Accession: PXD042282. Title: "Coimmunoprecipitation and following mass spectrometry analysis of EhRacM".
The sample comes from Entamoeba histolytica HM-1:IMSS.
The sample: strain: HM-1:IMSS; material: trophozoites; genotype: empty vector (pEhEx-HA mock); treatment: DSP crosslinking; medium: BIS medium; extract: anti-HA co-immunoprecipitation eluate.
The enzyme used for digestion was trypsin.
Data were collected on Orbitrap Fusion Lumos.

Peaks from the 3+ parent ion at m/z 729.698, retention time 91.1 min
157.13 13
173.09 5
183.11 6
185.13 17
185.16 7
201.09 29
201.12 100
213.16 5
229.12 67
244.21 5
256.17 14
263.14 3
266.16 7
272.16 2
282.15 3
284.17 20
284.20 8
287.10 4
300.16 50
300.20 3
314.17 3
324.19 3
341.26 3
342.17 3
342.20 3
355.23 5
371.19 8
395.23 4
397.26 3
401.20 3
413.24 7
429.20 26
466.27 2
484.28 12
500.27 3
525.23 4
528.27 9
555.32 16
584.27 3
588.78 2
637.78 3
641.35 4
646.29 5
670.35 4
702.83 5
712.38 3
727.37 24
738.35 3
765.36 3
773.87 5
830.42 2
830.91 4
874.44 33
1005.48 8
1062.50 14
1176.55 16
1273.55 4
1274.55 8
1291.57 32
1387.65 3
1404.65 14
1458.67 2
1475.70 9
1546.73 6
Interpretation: DLAEVLAAIDNGMFGDASIHK
Conf.: 0.99
Next best: -
Elemental formula: C95H151N25O32S
Precursor neutral mass: 2186.072 Da
Residues whose order the peaks leave open: D1-L2, A17-S18, H20-K21
Peak annotations: y2 (284.17); y3 (397.26); y5 (555.32); y6 (670.35); y7 (727.37); y8 (874.44); y9 (1005.48); y10 (1062.50); y11 (1176.55); y11++ (588.78); y12 (1291.57); y12++ (646.29); y13 (1404.65); y13++ (702.83); y14 (1475.70); y14++ (738.35); y15 (1546.73); y15++ (773.87); y16++ (830.42); b2 (229.12); b3 (300.16); b4 (429.20); b5 (528.27); b6 (641.35); b7 (712.38); y2-H2O (266.16); y12-H2O (1273.55); y12-NH3 (1274.55); y12-NH3++ (637.78); y14-NH3 (1458.67); y15-NH3++ (765.36); b3-H2O (282.15); a2 (201.12); a3 (272.16); a4 (401.20); a5 (500.27); int. LA-CO (157.13); int. AE-CO (173.09); int. LA (185.13); int. VL-CO (185.16); int. AE (201.09); int. VL (213.16); int. LAA (256.17); int. VLA (284.20); int. DNG (287.10); int. LAE (314.17); int. EVL-H2O (324.19); int. EVL (342.20); int. VLAA (355.23); int. AAID (371.19); int. LAEV (413.24); y16++ isotope (830.91)